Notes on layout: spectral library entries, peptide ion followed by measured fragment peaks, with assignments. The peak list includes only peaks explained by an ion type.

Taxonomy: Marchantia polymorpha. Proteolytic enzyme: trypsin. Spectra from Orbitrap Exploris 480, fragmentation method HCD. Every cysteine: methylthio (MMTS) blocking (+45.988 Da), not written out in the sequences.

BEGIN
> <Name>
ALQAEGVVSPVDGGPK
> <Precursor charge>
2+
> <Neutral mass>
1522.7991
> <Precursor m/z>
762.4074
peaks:
m/z 127.086; rel_int 46; label int. GP-CO
m/z 129.102; rel_int 74; label y1-H2O
m/z 155.081; rel_int 80; label int. GP
m/z 157.133; rel_int 366; label a2
m/z 159.112; rel_int 181; label int. VS-CO
m/z 169.133; rel_int 64; label int. PV-CO
m/z 172.108; rel_int 83; label int. QA-CO
m/z 173.092; rel_int 304; label int. AE-CO
m/z 183.076; rel_int 86; label int. AE-H2O
m/z 185.128; rel_int 335; label b2
m/z 187.071; rel_int 57; label int. EG
m/z 187.107; rel_int 65; label int. VS
m/z 197.128; rel_int 45; label int. PV
m/z 200.103; rel_int 198; label int. QA
m/z 201.086; rel_int 82; label int. AE
m/z 242.149; rel_int 131; label int. LQ
m/z 244.165; rel_int 83; label y2
m/z 272.123; rel_int 71; label int. VDG
m/z 286.175; rel_int 74; label int. VVS
m/z 301.186; rel_int 81; label y3
m/z 311.135; rel_int 50; label int. QAE-H2O
m/z 312.154; rel_int 90; label int. PVD
m/z 313.186; rel_int 535; label b3
m/z 329.145; rel_int 141; label int. QAE
m/z 341.181; rel_int 107; label y4-NH3
m/z 357.176; rel_int 50; label int. AEGV
m/z 358.208; rel_int 545; label y4
m/z 384.223; rel_int 174; label b4
m/z 473.234; rel_int 242; label y5
m/z 570.287; rel_int 73; label b6
m/z 651.345; rel_int 85; label b7-H2O
m/z 661.340; rel_int 162; label y14-H2O²⁺
m/z 669.356; rel_int 819; label b7
m/z 738.379; rel_int 51; label y8-H2O
m/z 756.387; rel_int 968; label y8
m/z 855.455; rel_int 1000; label b9
m/z 954.522; rel_int 213; label y10
m/z 1011.545; rel_int 970; label y11
m/z 1122.578; rel_int 101; label y12-H2O
m/z 1140.588; rel_int 474; label y12
m/z 1211.624; rel_int 512; label y13
m/z 1322.655; rel_int 74; label y14-NH3
END
Conf.: confident, 99%

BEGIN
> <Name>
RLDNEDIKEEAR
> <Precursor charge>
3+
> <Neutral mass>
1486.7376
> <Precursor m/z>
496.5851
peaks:
m/z 158.092; rel_int 25; label y1-NH3
m/z 175.119; rel_int 126; label y1
m/z 229.129; rel_int 35; label y2-NH3
m/z 246.156; rel_int 225; label y2
m/z 270.192; rel_int 25; label b2
m/z 308.158; rel_int 123; label y5-NH3²⁺
m/z 316.672; rel_int 186; label y5²⁺
m/z 373.214; rel_int 169; label y6²⁺
m/z 375.199; rel_int 112; label y3
m/z 385.218; rel_int 130; label b3
m/z 486.231; rel_int 46; label y4-H2O
m/z 490.581; rel_int 29; label prec-H2O³⁺
m/z 499.261; rel_int 156; label b4
m/z 504.240; rel_int 601; label y4
m/z 600.309; rel_int 49; label a5
m/z 611.281; rel_int 24; label b5-NH3
m/z 628.304; rel_int 119; label b5
m/z 632.335; rel_int 465; label y5
m/z 726.306; rel_int 115; label b6-NH3
m/z 743.331; rel_int 1000; label b6
m/z 745.421; rel_int 68; label y6
m/z 856.414; rel_int 101; label b7
m/z 860.447; rel_int 40; label y7
END
Conf.: confident, 99%